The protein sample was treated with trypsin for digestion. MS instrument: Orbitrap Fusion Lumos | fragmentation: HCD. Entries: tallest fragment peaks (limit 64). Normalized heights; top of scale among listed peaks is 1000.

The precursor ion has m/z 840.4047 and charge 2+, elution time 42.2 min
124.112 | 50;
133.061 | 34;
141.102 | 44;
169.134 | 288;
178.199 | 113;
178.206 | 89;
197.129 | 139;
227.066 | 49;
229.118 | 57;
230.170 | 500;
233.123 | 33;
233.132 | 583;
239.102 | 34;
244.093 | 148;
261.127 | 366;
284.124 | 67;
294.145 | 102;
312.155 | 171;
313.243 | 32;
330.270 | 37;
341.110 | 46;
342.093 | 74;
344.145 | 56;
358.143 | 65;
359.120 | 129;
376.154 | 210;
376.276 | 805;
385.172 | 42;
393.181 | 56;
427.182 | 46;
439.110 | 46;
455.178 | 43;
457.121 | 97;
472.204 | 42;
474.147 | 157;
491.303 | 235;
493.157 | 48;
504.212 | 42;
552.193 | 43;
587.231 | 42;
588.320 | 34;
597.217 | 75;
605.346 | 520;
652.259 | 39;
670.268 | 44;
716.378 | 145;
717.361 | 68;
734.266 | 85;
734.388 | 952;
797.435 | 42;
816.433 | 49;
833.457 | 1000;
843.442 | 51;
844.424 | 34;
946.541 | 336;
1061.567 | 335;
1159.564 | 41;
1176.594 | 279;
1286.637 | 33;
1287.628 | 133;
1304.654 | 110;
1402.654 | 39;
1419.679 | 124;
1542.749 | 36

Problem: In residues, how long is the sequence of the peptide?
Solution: Length: 12 residues.

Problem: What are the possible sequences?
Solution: M[+15.9949]LDQDDIVENDK[+229.1629], probability 99%

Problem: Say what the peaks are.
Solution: 376.28: y1, 491.30: y2, 605.35: y3, 734.39: y4, 833.46: y5, 946.54: y6, 1061.57: y7, 1176.59: y8, 1304.65: y9, 1419.68: y10, 261.13: b2, 376.15: b3, 504.21: b4, 734.27: b6, 588.32: y3-NH3, 716.38: y4-H2O, 717.36: y4-NH3, 816.43: y5-NH3, 1159.56: y8-NH3, 1286.64: y9-H2O, 1287.63: y9-NH3, 1402.65: y10-NH3, 197.13: b2-CH4SO, 312.16: b3-CH4SO, 358.14: b3-H2O, 670.27: b6-CH4SO, 233.13: a2, 229.12: int. LD, 244.09: int. DQ, 344.15: int. DDI, 359.12: int. DQD, 472.20: int. LDQD, 474.15: int. DQDD, 230.17: whole tag